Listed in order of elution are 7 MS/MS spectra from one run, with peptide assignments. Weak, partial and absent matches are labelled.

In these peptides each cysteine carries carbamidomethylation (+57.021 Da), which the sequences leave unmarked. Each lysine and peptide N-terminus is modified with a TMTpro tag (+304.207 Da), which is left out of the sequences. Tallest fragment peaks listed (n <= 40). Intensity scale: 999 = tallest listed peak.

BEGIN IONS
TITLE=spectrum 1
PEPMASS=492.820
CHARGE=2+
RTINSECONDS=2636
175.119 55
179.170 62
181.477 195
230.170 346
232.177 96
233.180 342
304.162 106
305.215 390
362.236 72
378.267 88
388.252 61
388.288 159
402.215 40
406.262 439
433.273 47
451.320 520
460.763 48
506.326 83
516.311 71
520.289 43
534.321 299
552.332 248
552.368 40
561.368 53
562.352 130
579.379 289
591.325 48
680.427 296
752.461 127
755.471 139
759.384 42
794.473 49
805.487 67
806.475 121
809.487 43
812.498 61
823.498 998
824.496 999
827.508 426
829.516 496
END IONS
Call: none found
Precursor neutral mass: 983.625 Da

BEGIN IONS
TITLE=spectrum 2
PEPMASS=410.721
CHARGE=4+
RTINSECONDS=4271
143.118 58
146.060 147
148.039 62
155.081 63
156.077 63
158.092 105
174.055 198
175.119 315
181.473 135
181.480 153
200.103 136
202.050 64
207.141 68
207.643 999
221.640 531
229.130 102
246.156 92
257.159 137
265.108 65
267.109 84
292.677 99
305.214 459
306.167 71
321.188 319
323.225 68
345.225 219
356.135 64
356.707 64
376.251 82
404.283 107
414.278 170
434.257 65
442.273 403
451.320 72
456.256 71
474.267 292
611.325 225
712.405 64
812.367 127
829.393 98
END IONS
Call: no peptide assigned
Precursor neutral mass: 1638.855 Da

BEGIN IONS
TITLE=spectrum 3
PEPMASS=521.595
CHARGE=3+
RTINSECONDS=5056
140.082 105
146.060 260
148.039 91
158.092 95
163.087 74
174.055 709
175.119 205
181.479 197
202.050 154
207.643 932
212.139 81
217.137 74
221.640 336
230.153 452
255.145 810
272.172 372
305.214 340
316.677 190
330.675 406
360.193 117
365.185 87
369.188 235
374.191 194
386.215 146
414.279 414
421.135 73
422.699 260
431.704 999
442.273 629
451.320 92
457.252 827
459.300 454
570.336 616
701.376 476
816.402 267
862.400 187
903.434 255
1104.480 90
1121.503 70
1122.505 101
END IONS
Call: no reliable match
Precursor neutral mass: 1561.763 Da

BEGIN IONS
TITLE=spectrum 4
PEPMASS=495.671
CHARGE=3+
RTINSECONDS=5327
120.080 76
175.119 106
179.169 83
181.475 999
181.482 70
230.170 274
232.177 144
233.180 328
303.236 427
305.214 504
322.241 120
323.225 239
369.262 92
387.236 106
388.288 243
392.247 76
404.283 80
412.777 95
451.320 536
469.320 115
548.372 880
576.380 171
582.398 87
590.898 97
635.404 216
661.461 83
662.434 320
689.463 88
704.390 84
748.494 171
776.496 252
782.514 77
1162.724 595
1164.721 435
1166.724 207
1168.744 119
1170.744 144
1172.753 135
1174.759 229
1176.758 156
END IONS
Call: unassigned
Precursor neutral mass: 1483.991 Da

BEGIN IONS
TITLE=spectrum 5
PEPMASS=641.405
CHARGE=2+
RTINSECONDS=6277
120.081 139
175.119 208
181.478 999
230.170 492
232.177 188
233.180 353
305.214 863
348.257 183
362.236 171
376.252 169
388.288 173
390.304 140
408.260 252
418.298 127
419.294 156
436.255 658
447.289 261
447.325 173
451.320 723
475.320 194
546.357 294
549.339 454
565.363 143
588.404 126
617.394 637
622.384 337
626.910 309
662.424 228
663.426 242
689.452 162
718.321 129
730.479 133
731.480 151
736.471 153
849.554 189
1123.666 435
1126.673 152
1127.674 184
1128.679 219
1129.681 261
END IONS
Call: unidentified
Precursor neutral mass: 1280.795 Da

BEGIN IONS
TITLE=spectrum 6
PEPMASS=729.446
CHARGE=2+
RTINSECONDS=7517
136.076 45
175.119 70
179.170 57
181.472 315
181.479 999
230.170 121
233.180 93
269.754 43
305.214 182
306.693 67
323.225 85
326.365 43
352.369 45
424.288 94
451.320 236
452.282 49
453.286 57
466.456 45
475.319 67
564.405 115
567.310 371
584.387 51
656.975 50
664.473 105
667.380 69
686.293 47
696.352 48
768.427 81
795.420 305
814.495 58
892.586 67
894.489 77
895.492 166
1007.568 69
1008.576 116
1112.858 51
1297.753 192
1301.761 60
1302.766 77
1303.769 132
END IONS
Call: FDVEVLK
Posterior probability: 65%
Precursor neutral mass: 1456.877 Da
Annotation: y1+ 451.320; y2+ 564.405; b1+ 452.282; b2+ 567.310; b4+ 795.420; b5+ 894.489; b6+ 1007.568; a1+ 424.288; tag ion 305.214

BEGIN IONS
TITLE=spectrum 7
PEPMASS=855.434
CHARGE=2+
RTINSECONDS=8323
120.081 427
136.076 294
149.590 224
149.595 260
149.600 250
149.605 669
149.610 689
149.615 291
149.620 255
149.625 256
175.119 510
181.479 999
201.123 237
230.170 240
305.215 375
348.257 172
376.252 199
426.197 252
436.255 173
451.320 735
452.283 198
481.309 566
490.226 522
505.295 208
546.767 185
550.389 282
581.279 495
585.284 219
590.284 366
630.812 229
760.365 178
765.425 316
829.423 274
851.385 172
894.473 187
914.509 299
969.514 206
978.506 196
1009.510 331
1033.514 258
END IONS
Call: unknown
Precursor neutral mass: 1708.853 Da

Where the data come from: The study covers Homo sapiens and Mus musculus. Conditions of this sample: run type: fraction series; material: hippocampus; tmt channels: wild type and Crbn knockout mice (4 each); fraction: 10. Cleaved with trypsin. Which instrument and fragmentation? Orbitrap Eclipse and HCD.